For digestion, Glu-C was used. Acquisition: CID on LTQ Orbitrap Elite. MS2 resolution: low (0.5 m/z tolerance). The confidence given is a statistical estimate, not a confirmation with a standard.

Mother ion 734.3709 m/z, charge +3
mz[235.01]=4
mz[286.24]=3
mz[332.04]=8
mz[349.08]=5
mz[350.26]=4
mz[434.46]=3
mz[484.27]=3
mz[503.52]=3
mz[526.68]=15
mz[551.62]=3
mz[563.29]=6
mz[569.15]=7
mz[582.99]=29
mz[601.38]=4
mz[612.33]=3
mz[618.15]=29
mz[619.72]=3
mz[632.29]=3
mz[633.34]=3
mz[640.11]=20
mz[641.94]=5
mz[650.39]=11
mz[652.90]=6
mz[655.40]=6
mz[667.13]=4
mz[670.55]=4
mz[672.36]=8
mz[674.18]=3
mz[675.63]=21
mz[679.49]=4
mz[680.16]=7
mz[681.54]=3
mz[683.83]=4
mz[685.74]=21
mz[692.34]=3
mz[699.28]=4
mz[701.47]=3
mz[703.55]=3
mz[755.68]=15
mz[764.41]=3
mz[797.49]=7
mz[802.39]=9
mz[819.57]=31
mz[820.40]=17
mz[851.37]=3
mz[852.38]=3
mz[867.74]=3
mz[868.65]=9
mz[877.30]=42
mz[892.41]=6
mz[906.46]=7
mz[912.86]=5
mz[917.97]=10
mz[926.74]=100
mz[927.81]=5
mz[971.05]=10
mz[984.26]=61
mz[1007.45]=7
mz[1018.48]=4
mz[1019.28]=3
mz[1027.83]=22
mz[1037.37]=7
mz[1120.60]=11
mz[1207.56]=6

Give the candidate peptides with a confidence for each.
#1 GGKGALGVARALINAC[Carbamidomethyl]ENVDSE (99%)

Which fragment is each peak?
m/z 235.01: y2
m/z 563.29: y5
m/z 692.34: y6
m/z 852.38: y7
m/z 1037.37: y9
m/z 484.27: b6
m/z 526.68: b12++
m/z 582.99: b13++
m/z 640.11: b14++
m/z 675.63: b15++
m/z 755.68: b16++
m/z 819.57: b17++
m/z 877.30: b18++
m/z 926.74: b19++
m/z 618.15: b19+++
m/z 984.26: b20++
m/z 1027.83: b21++
m/z 685.74: b21+++
m/z 332.04: y3-H2O
m/z 674.18: y6-H2O
m/z 971.05: y19-H2O++
m/z 917.97: b19-NH3++ or b19-H2O++

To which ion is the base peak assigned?
What appears at m/z 926.74 is b19++, namely the first 19 residues (GGKGALGVARALINACENV), charge 2+.

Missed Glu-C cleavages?
Yes: after E17 (1 in all).

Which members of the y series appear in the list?
y2, y5, y6, y7 and y9.